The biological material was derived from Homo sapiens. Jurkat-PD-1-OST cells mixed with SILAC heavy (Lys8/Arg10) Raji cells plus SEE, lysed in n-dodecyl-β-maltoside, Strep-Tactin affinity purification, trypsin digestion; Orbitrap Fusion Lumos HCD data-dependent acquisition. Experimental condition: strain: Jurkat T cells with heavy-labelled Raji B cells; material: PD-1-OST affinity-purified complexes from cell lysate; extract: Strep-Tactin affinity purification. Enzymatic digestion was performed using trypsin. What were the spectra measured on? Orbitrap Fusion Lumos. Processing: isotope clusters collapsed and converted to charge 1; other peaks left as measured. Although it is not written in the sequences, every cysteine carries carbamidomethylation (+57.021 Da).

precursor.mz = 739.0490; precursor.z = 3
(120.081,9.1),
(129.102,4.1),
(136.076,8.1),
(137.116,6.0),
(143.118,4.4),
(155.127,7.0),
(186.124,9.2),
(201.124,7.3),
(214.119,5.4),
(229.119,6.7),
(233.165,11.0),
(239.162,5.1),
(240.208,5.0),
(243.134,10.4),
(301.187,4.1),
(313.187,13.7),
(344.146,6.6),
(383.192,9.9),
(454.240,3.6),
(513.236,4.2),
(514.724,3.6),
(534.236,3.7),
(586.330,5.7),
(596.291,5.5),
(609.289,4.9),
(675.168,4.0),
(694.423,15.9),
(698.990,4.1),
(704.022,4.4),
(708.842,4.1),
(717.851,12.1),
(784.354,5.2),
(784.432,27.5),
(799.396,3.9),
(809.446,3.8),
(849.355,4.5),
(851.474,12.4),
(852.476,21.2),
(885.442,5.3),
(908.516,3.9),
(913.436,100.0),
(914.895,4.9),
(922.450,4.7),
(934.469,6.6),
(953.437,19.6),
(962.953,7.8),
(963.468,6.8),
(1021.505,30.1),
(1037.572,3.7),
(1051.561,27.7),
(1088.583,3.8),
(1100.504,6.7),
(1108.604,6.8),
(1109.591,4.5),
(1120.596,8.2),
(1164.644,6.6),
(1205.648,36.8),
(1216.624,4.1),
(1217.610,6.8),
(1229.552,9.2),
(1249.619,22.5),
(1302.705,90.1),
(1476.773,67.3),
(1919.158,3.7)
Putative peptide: R(+10)VNSASSSNPPAEVDPDTILK(+8)
Probability correct: 90%
Calculated monoisotopic mass: 2214.1247 Da; Explained intensity: 39%; Bond coverage: 9 of 20; Protein: Polymerase delta-interacting protein 3 (POLDIP3, Q9BY77); Species: Homo sapiens; Observed mass: 2214.125 Da; Order taken from the database: R1-S8, P16-L20
Fragment matches:
913.44 → b9
1302.71 → y12
1205.65 → y11
694.42 → y6
233.17 → y4-NH3^2
155.13 → y1
1108.60 → y10
344.15 → int. EVD
137.12 → y1-H2O
885.44 → a9
609.29 → int. PPAEVD
799.40 → b8
908.52 → y8
809.45 → y7
1037.57 → y9